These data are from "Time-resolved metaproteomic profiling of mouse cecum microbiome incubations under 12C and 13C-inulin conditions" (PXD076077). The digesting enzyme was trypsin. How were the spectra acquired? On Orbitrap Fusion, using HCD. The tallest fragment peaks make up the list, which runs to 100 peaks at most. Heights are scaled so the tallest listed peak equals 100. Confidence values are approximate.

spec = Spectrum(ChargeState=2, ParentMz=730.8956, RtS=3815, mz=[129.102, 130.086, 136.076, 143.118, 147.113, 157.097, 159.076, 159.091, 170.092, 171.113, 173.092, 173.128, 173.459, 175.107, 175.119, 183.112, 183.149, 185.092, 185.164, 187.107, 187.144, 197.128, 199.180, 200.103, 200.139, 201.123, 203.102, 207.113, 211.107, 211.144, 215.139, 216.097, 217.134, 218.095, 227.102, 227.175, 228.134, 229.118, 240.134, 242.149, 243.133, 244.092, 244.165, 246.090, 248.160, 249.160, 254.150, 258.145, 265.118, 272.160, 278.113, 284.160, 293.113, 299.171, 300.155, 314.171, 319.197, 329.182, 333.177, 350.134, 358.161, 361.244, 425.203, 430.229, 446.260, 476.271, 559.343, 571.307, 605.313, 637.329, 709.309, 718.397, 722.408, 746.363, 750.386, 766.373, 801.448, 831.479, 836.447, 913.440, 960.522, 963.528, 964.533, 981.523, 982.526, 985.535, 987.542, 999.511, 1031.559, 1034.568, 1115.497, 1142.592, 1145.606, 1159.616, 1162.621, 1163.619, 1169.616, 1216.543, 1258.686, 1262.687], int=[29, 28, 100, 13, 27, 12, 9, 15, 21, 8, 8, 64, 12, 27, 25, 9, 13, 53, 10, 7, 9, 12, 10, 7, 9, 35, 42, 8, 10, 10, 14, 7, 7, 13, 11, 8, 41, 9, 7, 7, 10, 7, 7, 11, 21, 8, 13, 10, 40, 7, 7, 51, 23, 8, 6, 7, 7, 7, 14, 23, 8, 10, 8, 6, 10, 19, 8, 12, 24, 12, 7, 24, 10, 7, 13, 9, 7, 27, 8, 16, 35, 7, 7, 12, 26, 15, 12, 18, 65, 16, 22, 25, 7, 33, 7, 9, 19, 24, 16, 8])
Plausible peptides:
1. TTVQAELLEDITK (confidence 99%)
Mods: none; Calculated monoisotopic mass: 1459.7770 Da; Bond coverage: 11 of 12; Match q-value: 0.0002
Labelled peaks: y1-H2O+ 129.102 | y1-NH3+ 130.086 | y1+ 147.113 | a2+ 175.107 | b2-H2O+ 185.092 | b2+ 203.102 | y2+ 248.160 | b3-H2O+ 284.160 | VQA internal 299.171 | AEL internal 314.171 | TVQ internal 329.182 | LED internal 358.161 | y3+ 361.244 | b4+ 430.229 | y4+ 476.271 | y10-H2O++ 571.307 | y5+ 605.313 | y6+ 718.397 | y7+ 831.479 | y8+ 960.522 | y9+ 1031.559 | y10-NH3+ 1142.592 | y10+ 1159.616 | y11+ 1258.686